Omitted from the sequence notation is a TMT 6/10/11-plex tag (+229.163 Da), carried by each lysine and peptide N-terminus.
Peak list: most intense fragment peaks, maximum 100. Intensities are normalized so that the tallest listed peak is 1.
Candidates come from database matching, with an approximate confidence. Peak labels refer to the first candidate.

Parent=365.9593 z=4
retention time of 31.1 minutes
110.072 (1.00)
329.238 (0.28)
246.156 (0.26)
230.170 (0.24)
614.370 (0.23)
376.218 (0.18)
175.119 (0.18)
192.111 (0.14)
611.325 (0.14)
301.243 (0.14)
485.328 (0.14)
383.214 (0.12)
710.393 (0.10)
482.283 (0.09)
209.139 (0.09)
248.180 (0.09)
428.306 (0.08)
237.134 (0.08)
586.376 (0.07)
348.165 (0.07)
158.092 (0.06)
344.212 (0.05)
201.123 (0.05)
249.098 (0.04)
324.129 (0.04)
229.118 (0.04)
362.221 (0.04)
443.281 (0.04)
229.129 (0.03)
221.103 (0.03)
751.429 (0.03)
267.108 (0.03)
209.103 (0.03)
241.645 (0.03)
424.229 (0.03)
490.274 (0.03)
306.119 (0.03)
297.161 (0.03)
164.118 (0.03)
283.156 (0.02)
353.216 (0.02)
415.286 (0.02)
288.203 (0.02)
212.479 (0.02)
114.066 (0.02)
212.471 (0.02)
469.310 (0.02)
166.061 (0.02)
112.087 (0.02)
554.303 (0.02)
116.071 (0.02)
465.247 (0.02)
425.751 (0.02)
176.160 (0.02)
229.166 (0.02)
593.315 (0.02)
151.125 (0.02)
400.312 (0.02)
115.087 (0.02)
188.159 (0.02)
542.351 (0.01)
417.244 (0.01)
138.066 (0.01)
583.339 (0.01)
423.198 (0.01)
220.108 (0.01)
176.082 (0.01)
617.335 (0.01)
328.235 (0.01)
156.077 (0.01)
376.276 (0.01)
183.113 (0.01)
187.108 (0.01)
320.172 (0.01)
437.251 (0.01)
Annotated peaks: y(1) +R = 175.119, y(2) +A = 246.156, y(3) +H = 383.214, y(3)²⁺ = 192.111, y(4) +V = 482.283, y(4)²⁺ = 241.645, y(5) +E = 611.325, y(6) +V = 710.393, y(7)²⁺ +H = 424.229, y(7)³⁺ = 283.156, b(1) +V = 329.238, b(2) +V = 428.306, b(3) +G = 485.328, b(4) +E = 614.370, b(5) +H = 751.429, b(5)²⁺ = 376.218, b(6)²⁺ +V = 425.751, b(7)²⁺ +E = 490.274, y(1)-NH3 = 158.092, y(2)-NH3 = 229.129, y(5)-H2O = 593.315, y(5)-H2O²⁺ = 297.161, a(1) = 301.243, a(2) = 400.312, a(4) = 586.376, int(VE-CO) = 201.123, int(HA) = 209.103, int(HV-CO) = 209.139, int(VE) = 229.118, int(HV) = 237.134, int(EH-H2O) = 249.098, int(EH) = 267.108, int(GEH-H2O) = 306.119, int(GEH) = 324.129, int(VGEH) = 423.198, int(HVEV) = 465.247, imm H = 110.072, imm R-NH3 = 112.087, whole tag = 230.170
Best match: VVGEHVEVHAR, 0.99
Mods: only the fixed ones
Explained intensity: 84%
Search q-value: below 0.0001
Protein match: Heat shock protein beta-6 (HSPB6, A0A3Q2HPI8)
Protein positions: 87-97
Taxon: Equus caballus

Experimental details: In terms of species, the sample is from Equus caballus. Conditions of this sample: strain: Thoroughbred; material: gluteus medius muscle; mixed groups: 5 RER-susceptible and 5 control horses in one TMT11 multiplex. Digestion was done with trypsin. Instrument = Q Exactive HF.